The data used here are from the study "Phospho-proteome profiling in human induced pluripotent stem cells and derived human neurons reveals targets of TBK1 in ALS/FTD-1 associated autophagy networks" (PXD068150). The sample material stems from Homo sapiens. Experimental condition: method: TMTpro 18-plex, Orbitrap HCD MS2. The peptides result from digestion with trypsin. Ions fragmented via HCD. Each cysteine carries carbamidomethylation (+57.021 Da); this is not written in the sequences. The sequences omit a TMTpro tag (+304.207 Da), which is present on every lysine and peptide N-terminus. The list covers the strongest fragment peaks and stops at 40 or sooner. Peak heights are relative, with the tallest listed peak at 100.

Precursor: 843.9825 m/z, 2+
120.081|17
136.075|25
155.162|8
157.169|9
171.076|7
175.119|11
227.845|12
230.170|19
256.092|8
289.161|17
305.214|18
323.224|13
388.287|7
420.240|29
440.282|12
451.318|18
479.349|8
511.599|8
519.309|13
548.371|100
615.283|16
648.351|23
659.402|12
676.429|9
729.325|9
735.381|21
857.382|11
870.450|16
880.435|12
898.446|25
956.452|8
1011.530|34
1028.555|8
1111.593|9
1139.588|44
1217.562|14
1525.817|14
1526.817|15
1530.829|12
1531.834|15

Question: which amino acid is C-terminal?
Lysine, i.e. K.

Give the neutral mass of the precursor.
The m/z less the proton mass (1.00728), all multiplied by 2, is 1685.950 Da.

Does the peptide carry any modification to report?
Modifications to report: none.

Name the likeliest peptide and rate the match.
DVESYLQPK
How sure: high, 99%

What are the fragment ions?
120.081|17 unknown
136.075|25 imm. Y
155.162|8 unknown
157.169|9 unknown
171.076|7 unknown
175.119|11 unknown
227.845|12 unknown
230.170|19 unknown
256.092|8 unknown
289.161|17 unknown
305.214|18 intact tag
323.224|13 unknown
388.287|7 unknown
420.240|29 b1
440.282|12 unknown
451.318|18 y1
479.349|8 unknown
511.599|8 unknown
519.309|13 b2
548.371|100 y2
615.283|16 unknown
648.351|23 b3
659.402|12 y3-NH3
676.429|9 y3
729.325|9 unknown
735.381|21 b4
857.382|11 unknown
870.450|16 a5
880.435|12 b5-H2O
898.446|25 b5
956.452|8 unknown
1011.530|34 b6
1028.555|8 unknown
1111.593|9 a7
1139.588|44 b7
1217.562|14 unknown
1525.817|14 unknown
1526.817|15 unknown
1530.829|12 unknown
1531.834|15 unknown

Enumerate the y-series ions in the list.
y1, y2 and y3.